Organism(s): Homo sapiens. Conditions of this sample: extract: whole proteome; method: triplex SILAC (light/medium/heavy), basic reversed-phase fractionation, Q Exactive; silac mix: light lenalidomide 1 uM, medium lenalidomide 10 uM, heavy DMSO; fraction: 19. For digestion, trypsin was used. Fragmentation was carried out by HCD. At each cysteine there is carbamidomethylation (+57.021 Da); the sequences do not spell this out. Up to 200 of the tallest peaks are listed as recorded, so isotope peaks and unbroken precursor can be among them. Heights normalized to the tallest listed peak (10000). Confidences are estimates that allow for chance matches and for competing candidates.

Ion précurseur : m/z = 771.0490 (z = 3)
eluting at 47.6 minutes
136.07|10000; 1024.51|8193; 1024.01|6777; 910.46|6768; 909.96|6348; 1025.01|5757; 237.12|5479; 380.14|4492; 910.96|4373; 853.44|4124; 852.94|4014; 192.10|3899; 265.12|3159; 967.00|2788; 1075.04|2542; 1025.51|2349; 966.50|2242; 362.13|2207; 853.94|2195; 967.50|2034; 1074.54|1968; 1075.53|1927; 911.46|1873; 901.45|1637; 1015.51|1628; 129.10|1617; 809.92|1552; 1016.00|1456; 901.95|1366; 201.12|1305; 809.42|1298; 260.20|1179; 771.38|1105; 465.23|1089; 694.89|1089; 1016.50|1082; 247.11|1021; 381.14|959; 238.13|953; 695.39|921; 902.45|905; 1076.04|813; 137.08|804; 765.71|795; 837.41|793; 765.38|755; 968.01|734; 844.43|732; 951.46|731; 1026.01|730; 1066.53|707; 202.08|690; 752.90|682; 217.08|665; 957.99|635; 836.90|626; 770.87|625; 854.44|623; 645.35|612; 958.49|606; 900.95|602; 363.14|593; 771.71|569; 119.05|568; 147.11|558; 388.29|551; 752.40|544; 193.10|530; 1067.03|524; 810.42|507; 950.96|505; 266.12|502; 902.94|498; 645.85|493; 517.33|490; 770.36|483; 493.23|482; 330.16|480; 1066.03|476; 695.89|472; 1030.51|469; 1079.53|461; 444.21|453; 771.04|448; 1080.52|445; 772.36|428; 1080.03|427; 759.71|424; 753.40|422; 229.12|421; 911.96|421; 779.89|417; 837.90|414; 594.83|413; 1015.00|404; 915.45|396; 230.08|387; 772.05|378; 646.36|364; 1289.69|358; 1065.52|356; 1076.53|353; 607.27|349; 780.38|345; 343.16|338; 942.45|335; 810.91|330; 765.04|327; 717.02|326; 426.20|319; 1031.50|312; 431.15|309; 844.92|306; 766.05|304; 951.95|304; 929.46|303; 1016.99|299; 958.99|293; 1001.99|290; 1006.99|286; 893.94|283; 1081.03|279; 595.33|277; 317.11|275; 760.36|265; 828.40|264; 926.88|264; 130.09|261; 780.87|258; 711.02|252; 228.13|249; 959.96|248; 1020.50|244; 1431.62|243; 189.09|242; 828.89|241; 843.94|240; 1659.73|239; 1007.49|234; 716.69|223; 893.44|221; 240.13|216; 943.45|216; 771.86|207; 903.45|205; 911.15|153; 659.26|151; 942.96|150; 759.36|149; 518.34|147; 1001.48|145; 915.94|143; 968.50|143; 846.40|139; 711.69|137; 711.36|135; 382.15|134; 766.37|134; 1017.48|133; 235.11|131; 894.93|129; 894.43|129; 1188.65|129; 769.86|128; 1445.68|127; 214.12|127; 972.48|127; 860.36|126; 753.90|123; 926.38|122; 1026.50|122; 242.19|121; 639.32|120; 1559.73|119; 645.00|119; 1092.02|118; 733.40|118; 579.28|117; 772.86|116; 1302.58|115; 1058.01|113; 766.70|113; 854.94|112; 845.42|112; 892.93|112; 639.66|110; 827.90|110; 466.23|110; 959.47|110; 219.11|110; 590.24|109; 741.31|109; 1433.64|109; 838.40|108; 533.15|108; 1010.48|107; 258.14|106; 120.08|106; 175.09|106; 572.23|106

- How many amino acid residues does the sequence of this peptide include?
  The peptide is 20 residues long.

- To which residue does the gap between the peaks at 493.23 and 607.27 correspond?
  The match is asparagine (N): gap 114.04, residue mass 114.04.

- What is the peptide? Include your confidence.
  * YTDLNSNDVTGLRESEEKLK	confident, 99%

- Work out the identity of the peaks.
    136.07 Imm-Y
  1024.51 y18^2+ M+1
  1024.01 y18^2+
  910.46 y16^2+ M+1
  909.96 y16^2+
  1025.01 y18^2+ M+2
  237.12 a2
  380.14 b3
  910.96 y16^2+ M+2
  853.44 y15^2+ M+1
  852.94 y15^2+
  265.12 b2
  967.00 y17^2+ M+1
  1075.04 y19^2+ M+1
  1025.51 y18^2+ M+3
  966.50 y17^2+
  362.13 b3-H2O
  853.94 y15^2+ M+2
  967.50 y17^2+ M+2
  1074.54 y19^2+
  1075.53 y19^2+ M+2
  911.46 y16^2+ M+3
  901.45 y16-NH3^2+
  1015.51 y18-NH3^2+
  129.10 y1-H2O
  809.92 y14^2+ M+1
  1016.00 y18-NH3^2+ M+1
  901.95 y16-NH3^2+ M+1
  201.12 internal VT
  809.42 y14^2+
  260.20 y2
  465.23 a4
  694.89 y12^2+
  1016.50 y18-NH3^2+ M+2
  247.11 b2-H2O
  381.14 b3 M+1
  238.13 a2 M+1
  695.39 y12^2+ M+1
  902.45 y16-NH3^2+ M+2
  1076.04 y19^2+ M+3
  137.08 Imm-Y M+1
  968.01 y17^2+ M+3
  1066.53 y19-H2O^2+ M+2
  752.90 y13^2+ M+1
  217.08 internal TD
  957.99 y17-NH3^2+
  854.44 y15^2+ M+3
  645.35 y11^2+
  958.49 y17-NH3^2+ M+1
  900.95 y16-H2O^2+
  363.14 b3-H2O M+1
  147.11 y1
  388.29 y3
  752.40 y13^2+
  1067.03 y19-H2O^2+ M+3
  810.42 y14^2+ M+2
  266.12 b2 M+1
  902.94 y16-NH3^2+ M+3
  645.85 y11^2+ M+1
  517.33 y4
  493.23 b4
  330.16 internal TDL
  1066.03 y19-H2O^2+ M+1
  695.89 y12^2+ M+2
  444.21 internal TDLN
  753.40 y13^2+ M+2
  229.12 internal DL
  594.83 y10^2+
  1015.00 y18-H2O^2+
  646.36 y11^2+ M+2
  1289.69 y11
  1065.52 y19-H2O^2+
  607.27 b5
  343.16 internal DLN
  765.04 p-H2O^3+
  431.15 internal NSND
  958.99 y17-NH3^2+ M+2
  595.33 y10^2+ M+1
  317.11 internal SND
  130.09 y1-NH3
  228.13 internal LN
  189.09 internal TD-CO
  843.94 y15-H2O^2+
  240.13 internal EK-H2O
  518.34 y4 M+1
  382.15 b3 M+2
  1188.65 y10
  753.90 y13^2+ M+3
  242.19 y2-H2O
  579.28 a5
  466.23 a4 M+1
  590.24 b5-NH3
  258.14 internal EK